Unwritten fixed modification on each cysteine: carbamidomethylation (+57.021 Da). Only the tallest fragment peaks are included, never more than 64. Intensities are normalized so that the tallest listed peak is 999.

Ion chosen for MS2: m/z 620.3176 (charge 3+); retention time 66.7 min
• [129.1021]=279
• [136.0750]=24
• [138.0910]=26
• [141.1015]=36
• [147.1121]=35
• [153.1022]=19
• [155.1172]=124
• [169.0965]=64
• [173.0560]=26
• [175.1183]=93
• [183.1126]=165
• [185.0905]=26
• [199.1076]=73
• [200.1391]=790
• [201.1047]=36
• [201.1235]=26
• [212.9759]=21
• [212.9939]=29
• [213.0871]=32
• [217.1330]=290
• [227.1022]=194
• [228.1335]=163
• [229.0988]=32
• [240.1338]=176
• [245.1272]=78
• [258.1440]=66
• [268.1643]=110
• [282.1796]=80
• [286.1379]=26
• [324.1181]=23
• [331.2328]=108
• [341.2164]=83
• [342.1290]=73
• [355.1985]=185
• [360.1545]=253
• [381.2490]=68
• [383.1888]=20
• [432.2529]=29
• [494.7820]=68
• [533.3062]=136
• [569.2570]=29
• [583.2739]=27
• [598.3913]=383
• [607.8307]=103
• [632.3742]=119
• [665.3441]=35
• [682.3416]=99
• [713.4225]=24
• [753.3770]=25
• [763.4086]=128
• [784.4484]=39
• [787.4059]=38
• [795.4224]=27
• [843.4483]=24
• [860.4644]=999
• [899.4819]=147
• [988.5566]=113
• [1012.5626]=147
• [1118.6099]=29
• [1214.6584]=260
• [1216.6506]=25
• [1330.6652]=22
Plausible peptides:
- N[+0.9840]GIPFDPEKPMVTSGIR (0.95)
Modifications: deamidation on N1
Calculated mass: 1857.9295 Da
Error: +0.8 ppm
Share of listed intensity explained: 42%
Bond coverage: 12 of 16
Measured neutral mass: 1857.931 Da
Annotated peaks:
y_1: 175.1183
y_4: 432.2529
y_5: 533.3062
y_6: 632.3742
y_7: 763.4086
y_8: 860.4644
y_9: 988.5566
y_9^2+: 494.7820
y_11: 1214.6584
y_11^2+: 607.8307
y_12^2+: 665.3441
y_14^2+: 787.4059
b_2: 173.0560
b_3: 286.1379
b_4: 383.1888
y_8-NH3: 843.4483
a_3: 258.1440
a_4: 355.1985
GIP internal: 268.1643
DPE-H2O internal: 324.1181
DPE internal: 342.1290
PFD internal: 360.1545

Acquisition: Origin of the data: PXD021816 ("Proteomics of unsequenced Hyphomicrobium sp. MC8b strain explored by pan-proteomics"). The analysed material came from Hyphomicrobium sp. MC8b. Proteins were digested with trypsin. Source instrument: Q Exactive HF.